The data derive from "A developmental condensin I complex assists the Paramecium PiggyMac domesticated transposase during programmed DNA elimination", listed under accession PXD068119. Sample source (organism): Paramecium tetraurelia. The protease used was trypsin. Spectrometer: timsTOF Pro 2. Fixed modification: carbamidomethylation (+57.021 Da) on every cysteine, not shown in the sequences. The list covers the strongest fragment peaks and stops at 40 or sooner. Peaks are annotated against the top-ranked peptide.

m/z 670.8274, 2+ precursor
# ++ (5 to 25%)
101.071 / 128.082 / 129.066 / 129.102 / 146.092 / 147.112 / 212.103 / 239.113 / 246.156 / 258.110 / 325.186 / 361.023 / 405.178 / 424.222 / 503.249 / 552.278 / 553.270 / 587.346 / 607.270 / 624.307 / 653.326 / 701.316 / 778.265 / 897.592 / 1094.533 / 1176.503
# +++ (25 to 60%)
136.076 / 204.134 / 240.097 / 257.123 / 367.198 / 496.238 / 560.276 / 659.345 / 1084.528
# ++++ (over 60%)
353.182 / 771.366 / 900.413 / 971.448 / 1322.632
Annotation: a1+ 101.071, y1-H2O+ 129.102, imm Y 136.076, y1+ 147.112, y2+ 204.134, b2-H2O+ 239.113, b2-NH3+ 240.097, b2+ 257.123, QE internal 258.110, b3-NH3+ 353.182, y3+ 367.198, EFQ internal 405.178, b4-NH3+ 424.222, y4+ 496.238, b5-H2O+ 552.278, b5-NH3+ 553.270, y5-NH3+ 607.270, y5+ 624.307, y6+ 771.366, y7+ 900.413, y8+ 971.448, y9+ 1084.528
Best candidate: QQLAEFQEYGK
Conf.: very high
PTMs: none; Calculated mass: 1339.6408 Da; Precursor mass error: -0.4 ppm; Intensity explained: 71%; Bonds covered: 9 of 10; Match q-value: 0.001; Precursor neutral mass: 1339.640 Da; Order taken from the database: none